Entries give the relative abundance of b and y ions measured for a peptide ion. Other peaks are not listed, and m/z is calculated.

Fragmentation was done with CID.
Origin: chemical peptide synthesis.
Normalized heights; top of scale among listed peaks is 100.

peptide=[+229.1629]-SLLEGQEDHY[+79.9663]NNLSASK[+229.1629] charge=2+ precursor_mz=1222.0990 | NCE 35
[376.276, 7.0] y1, [430.286, 9.0] b2, [463.308, 10.0] y2, [534.345, 9.0] y3, [543.370, 11.0] b3, [603.292, 6.0] y8++, [621.377, 17.0] y4, [671.821, 1.0] y9++
[672.413, 38.0] b4, [729.434, 7.0] b5, [734.461, 9.0] y5, [848.504, 13.0] y6, [855.372, 3.0] b12++, [857.493, 18.0] b6, [886.396, 4.0] y13++, [911.914, 2.0] b13++
[950.917, 2.0] y14++, [955.430, 1.0] b14++, [962.547, 16.0] y7, [986.536, 26.0] b7, [990.949, 4.0] b15++, [1007.459, 7.0] y15++, [1034.465, 2.0] b16++, [1064.001, 8.0] y16++
[1101.562, 100.0] b8, [1205.577, 15.0] y8, [1238.621, 11.0] b9, [1342.635, 59.0] y9, [1457.662, 18.0] y10, [1481.651, 8.0] b10, [1586.705, 3.0] y11, [1595.694, 6.0] b11
[1709.737, 4.0] b12, [1771.785, 25.0] y13, [1822.821, 7.0] b13, [1900.828, 4.0] y14, [1980.890, 4.0] b15

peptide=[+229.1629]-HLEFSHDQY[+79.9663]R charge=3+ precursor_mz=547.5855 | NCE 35
[175.119, 14.0] y1, [240.660, 4.0] b2++, [273.607, 2.0] y3++, [305.182, 23.0] b3++, [331.121, 4.0] y4++, [367.229, 27.0] b1, [378.716, 18.0] b4++, [399.650, 98.0] y5++
[418.149, 14.0] y2, [422.232, 11.0] b5++, [443.166, 36.0] y6++, [480.313, 19.0] b2, [490.761, 23.0] b6++, [516.700, 50.0] y7++, [581.222, 10.0] y8++, [609.356, 75.0] b3
[612.304, 13.0] b8++, [637.764, 12.0] y9++, [661.234, 100.0] y4, [733.819, 25.0] b9++, [756.424, 41.0] b4, [798.293, 26.0] y5, [843.456, 42.0] b5, [885.325, 13.0] y6
[980.515, 1.0] b6, [1032.393, 6.0] y7, [1161.436, 1.0] y8

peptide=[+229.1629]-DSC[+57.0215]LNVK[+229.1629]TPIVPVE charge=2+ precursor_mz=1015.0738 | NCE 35
[344.182, 3.0] y3, [345.197, 4.0] b1, [443.250, 1.0] y4, [592.260, 2.0] b3, [638.360, 10.0] b7++, [653.387, 2.0] y6, [688.884, 23.0] b8++, [705.344, 2.0] b4
[737.410, 4.0] b9++, [754.435, 1.0] y7, [793.952, 57.0] b10++, [819.387, 5.0] b5, [843.487, 100.0] b11++, [892.013, 7.0] b12++, [918.455, 7.0] b6, [941.547, 26.0] b13++
[1111.692, 3.0] y8, [1210.761, 1.0] y9, [1275.713, 6.0] b7, [1324.804, 1.0] y10, [1376.761, 9.0] b8, [1586.898, 4.0] b10, [1684.951, 3.0] y13, [1685.966, 11.0] b11

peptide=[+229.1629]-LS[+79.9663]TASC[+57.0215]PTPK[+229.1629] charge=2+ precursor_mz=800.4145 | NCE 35
[343.254, 4.0] b1, [376.276, 6.0] y1, [473.328, 100.0] y2, [510.253, 3.0] b2, [574.376, 1.0] y3, [611.300, 1.0] b3, [671.429, 22.0] y4, [682.337, 6.0] b4
[769.369, 3.0] b5, [831.460, 12.0] y5, [918.492, 9.0] y6, [929.400, 3.0] b6, [989.529, 5.0] y7, [1090.576, 10.0] y8, [1127.500, 1.0] b8

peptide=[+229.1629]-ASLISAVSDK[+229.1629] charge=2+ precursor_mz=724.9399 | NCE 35
[301.207, 11.0] b1, [376.276, 100.0] y1, [388.239, 19.0] b2, [474.782, 4.0] y7++, [491.303, 14.0] y2, [501.323, 45.0] b3, [578.335, 43.0] y3, [614.407, 64.0] b4
[677.403, 37.0] y4, [701.440, 26.0] b5, [748.440, 17.0] y5, [772.477, 29.0] b6, [835.472, 73.0] y6, [871.545, 38.0] b7, [948.556, 42.0] y7, [958.577, 12.0] b8
[1061.640, 10.0] y8, [1073.604, 94.0] b9, [1148.672, 30.0] y9

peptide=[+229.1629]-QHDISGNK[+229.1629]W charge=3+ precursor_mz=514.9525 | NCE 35
[205.097, 6.5] y1, [248.147, 6.5] b2++, [305.661, 100.0] b3++, [358.229, 6.5] b1, [362.203, 83.9] b4++, [405.719, 45.2] b5++, [410.729, 6.5] y5++, [434.230, 19.4] b6++
[467.271, 6.5] y6++, [491.251, 38.7] b7++, [495.288, 35.5] b2, [562.355, 19.4] y2, [610.315, 22.6] b3, [669.880, 9.7] b8++, [676.398, 12.9] y3, [723.399, 9.7] b4
[733.419, 22.6] y4, [820.451, 48.4] y5, [933.536, 3.2] y6

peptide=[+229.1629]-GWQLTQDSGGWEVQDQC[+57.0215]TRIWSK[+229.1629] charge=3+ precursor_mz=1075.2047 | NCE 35
[376.276, 10.5] y1, [463.308, 12.6] y2, [473.271, 12.6] b2, [510.314, 2.1] y6++, [590.329, 5.3] y7++, [601.330, 24.2] b3, [649.387, 17.9] y3, [654.358, 100.0] y8++
[711.872, 11.6] y9++, [714.414, 20.0] b4, [762.471, 13.7] y4, [775.901, 10.5] y10++, [815.461, 13.7] b5, [825.435, 45.3] y11++, [889.956, 13.7] y12++, [918.572, 5.3] y5
[943.520, 20.0] b6, [982.996, 10.5] y13++, [1011.507, 24.2] y14++, [1019.620, 7.4] y6, [1040.018, 24.2] y15++, [1058.547, 90.5] b7, [1083.534, 40.0] y16++, [1141.047, 10.5] y17++
[1145.579, 8.4] b8, [1179.651, 5.3] y7, [1202.600, 8.4] b9, [1205.076, 7.4] y18++, [1231.571, 15.8] b19++, [1255.600, 29.5] y19++, [1259.622, 12.6] b10, [1288.114, 12.6] b20++
[1307.709, 18.9] y8, [1312.142, 25.3] y20++, [1376.172, 12.6] y21++, [1381.153, 7.4] b21++, [1422.736, 8.4] y9, [1424.669, 7.4] b22++, [1445.701, 15.8] b11, [1469.211, 6.3] y22++
[1550.795, 6.3] y10, [1574.744, 14.7] b12, [1649.863, 4.2] y11, [1673.812, 7.4] b13, [1801.871, 3.2] b14, [1916.898, 30.5] b15

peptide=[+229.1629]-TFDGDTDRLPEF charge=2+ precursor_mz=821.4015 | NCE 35
[331.218, 8.0] b1, [392.182, 5.0] y3, [478.286, 9.0] b2, [496.738, 9.0] y8++, [505.266, 9.0] y4, [525.249, 2.0] y9++, [569.272, 26.0] b8++, [582.762, 2.0] y10++
[593.313, 100.0] b3, [625.814, 11.0] b9++, [650.335, 4.0] b4, [656.296, 13.0] y11++, [661.367, 35.0] y5, [674.341, 10.0] b10++, [738.862, 64.0] b11++, [765.362, 44.0] b5
[776.394, 4.0] y6, [866.409, 3.0] b6, [877.441, 50.0] y7, [981.436, 25.0] b7, [992.468, 2.0] y8, [1049.490, 93.0] y9, [1137.537, 3.0] b8, [1164.517, 10.0] y10
[1250.621, 3.0] b9, [1311.585, 6.0] y11

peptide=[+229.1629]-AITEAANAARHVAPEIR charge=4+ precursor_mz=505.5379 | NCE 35
[175.119, 3.0] y1, [257.653, 17.0] y4++, [288.203, 41.0] y2, [293.171, 2.0] y5++, [301.207, 2.0] b1, [342.706, 2.0] y6++, [373.884, 1.0] y10+++, [411.235, 1.0] y7++
[411.899, 11.0] y11+++, [414.291, 9.0] b2, [417.246, 4.0] y3, [435.578, 15.0] y12+++, [445.916, 43.0] b11+++, [459.257, 24.0] y13+++, [478.939, 100.0] b12+++, [489.286, 5.0] y8++
[514.298, 49.0] y4, [515.339, 24.0] b3, [524.804, 26.0] y9++, [534.969, 3.0] b14+++, [535.953, 2.0] y15+++, [560.323, 14.0] y10++, [573.648, 2.0] y16+++, [577.983, 65.0] b15+++
[585.336, 30.0] y5, [599.841, 18.0] b10++, [615.678, 3.0] b16+++, [617.344, 68.0] y11++, [644.382, 37.0] b4, [652.863, 36.0] y12++, [668.370, 76.0] b11++, [684.404, 3.0] y6
[688.381, 21.0] y13++, [715.419, 21.0] b5, [717.904, 8.0] b12++, [752.903, 2.0] y14++, [753.423, 28.0] b13++, [786.456, 7.0] b6

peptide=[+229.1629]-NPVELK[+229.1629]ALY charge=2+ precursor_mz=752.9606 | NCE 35
[344.213, 37.0] b1, [441.266, 4.0] b2, [540.334, 7.0] b3, [570.363, 46.0] b6++, [605.882, 71.0] b7++, [662.424, 100.0] b8++, [669.377, 22.0] b4, [723.460, 12.0] y4
[782.461, 9.0] b5, [836.544, 22.0] y5, [965.587, 14.0] y6, [1064.655, 4.0] y7, [1161.708, 82.0] y8

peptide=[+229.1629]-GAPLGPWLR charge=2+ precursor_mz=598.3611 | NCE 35
[175.119, 10.0] y1, [286.171, 2.0] y4++, [287.192, 27.0] b1, [288.203, 7.0] y2, [314.682, 2.0] y5++, [358.229, 56.0] b2, [419.750, 1.0] y7++, [455.282, 16.0] b3
[474.282, 3.0] y3, [568.366, 45.0] b4, [571.335, 8.0] y4, [625.387, 76.0] b5, [628.357, 13.0] y5, [722.440, 3.0] b6, [741.441, 4.0] y6, [838.493, 100.0] y7
[908.519, 45.0] b7, [909.531, 33.0] y8, [1021.603, 41.0] b8

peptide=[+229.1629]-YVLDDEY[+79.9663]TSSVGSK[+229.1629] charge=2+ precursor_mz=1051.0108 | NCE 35
[376.276, 11.0] y1, [393.234, 27.0] b1, [463.308, 6.0] y2, [492.302, 32.0] b2, [520.329, 36.0] y3, [605.386, 29.0] b3, [619.398, 12.0] y4, [706.430, 15.0] y5
[720.413, 100.0] b4, [793.462, 14.0] y6, [835.440, 89.0] b5, [854.898, 1.0] y13++, [894.509, 16.0] y7, [964.482, 26.0] b6, [1137.539, 13.0] y8, [1207.512, 10.0] b7
[1266.582, 16.0] y9, [1308.560, 4.0] b8, [1381.609, 59.0] y10, [1395.592, 3.0] b9, [1482.624, 1.0] b10, [1496.635, 19.0] y11, [1581.692, 4.0] b11, [1609.720, 20.0] y12
[1638.714, 5.0] b12, [1708.788, 15.0] y13, [1725.746, 2.0] b13

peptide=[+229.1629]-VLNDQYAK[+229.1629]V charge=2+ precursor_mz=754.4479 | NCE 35
[329.239, 21.0] b1, [442.323, 16.0] b2, [475.344, 14.0] y2, [546.381, 19.0] y3, [556.366, 13.0] b3, [671.393, 100.0] b4, [695.908, 78.0] b8++, [709.445, 18.0] y4
[799.451, 14.0] b5, [837.503, 76.0] y5, [952.530, 16.0] y6, [962.514, 16.0] b6, [1033.552, 16.0] b7, [1066.573, 31.0] y7, [1179.657, 52.0] y8

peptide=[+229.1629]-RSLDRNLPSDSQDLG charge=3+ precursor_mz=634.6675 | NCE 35
[351.211, 15.6] b4++, [429.261, 3.1] b5++, [486.283, 3.1] b6++, [519.241, 3.1] y5, [542.825, 6.2] b7++, [692.381, 71.9] b10++, [701.414, 3.1] b4, [735.897, 3.1] b11++
[799.926, 18.7] b12++, [857.515, 100.0] b5